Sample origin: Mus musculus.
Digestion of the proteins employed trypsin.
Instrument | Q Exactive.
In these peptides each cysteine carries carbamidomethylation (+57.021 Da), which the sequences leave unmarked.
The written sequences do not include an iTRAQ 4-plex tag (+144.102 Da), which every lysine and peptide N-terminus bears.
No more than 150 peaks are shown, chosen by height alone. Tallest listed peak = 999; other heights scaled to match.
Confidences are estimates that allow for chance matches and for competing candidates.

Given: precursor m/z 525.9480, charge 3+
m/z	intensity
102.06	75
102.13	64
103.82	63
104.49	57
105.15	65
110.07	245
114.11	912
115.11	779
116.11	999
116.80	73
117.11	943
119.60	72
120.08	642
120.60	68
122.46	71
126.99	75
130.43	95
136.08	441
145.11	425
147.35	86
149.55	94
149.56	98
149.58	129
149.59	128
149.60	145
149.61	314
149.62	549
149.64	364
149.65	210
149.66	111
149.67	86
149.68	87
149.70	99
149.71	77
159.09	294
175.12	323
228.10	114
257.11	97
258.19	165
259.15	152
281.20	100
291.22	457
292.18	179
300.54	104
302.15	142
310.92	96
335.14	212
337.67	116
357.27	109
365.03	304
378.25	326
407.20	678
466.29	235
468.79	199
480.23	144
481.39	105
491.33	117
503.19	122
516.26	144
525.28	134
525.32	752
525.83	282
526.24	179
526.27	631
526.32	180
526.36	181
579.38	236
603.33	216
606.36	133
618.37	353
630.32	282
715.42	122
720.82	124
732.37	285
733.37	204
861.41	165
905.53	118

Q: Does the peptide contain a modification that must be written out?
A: No, nothing to report.

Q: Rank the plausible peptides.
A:
1. IVFNPEEWIER (almost certain, 99%)

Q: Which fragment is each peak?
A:
y1	175.12
y4	603.33
y5	732.37
y6	861.41
b1	258.19
b2	357.27
b4	618.37
b5	715.42
E immonium	102.06
F immonium	120.08
W immonium	159.09
whole tag	145.11
tag reporter	114.11
tag reporter	115.11
tag reporter	116.11
tag reporter	117.11
y5 iso1	733.37